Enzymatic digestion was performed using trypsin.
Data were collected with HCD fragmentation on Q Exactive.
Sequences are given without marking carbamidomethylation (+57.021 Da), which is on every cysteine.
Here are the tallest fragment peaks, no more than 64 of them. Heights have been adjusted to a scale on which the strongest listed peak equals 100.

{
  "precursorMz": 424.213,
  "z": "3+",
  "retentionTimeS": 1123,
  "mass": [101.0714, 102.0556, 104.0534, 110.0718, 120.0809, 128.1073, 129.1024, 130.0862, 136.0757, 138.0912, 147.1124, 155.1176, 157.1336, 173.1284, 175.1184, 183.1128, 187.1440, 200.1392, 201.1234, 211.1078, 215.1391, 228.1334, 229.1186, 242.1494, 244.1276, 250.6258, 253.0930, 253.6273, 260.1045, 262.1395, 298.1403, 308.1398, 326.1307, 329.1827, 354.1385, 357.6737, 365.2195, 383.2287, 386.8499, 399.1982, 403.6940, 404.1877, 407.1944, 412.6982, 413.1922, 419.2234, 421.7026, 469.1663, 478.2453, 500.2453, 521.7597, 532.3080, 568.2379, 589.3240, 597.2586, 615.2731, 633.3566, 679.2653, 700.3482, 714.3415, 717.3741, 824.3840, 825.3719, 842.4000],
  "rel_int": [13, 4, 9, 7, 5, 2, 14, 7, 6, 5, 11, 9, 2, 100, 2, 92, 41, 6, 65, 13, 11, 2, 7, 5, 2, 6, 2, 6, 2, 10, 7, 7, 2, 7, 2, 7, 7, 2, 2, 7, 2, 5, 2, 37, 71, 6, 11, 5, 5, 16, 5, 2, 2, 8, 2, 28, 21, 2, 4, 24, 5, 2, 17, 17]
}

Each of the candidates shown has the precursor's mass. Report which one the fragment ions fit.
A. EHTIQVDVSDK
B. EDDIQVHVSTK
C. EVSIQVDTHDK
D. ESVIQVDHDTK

EVSIQVDTHDK, option C.

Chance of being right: 99%
Labelled peaks:
  147.1124 y1
  262.1395 y2
  399.1982 y3
  500.2453 y4
  250.6258 y4 2+
  615.2731 y5
  308.1398 y5 2+
  714.3415 y6
  357.6737 y6 2+
  842.4000 y7
  421.7026 y7 2+
  478.2453 y8 2+
  521.7597 y9 2+
  229.1186 b2
  129.1024 y1-H2O
  130.0862 y1-NH3
  244.1276 y2-H2O
  597.2586 y5-H2O
  824.3840 y7-H2O
  825.3719 y7-NH3
  412.6982 y7-H2O 2+
  413.1922 y7-NH3 2+
  211.1078 b2-H2O
  298.1403 b3-H2O
  102.0556 a1
  201.1234 a2
  200.1392 internal QV-CO
  228.1334 internal QV
  242.1494 internal IQ
  253.0930 internal HD
  329.1827 internal SIQ
  354.1385 internal DTH
  469.1663 internal DTHD
  101.0714 immonium Q
  110.0718 immonium H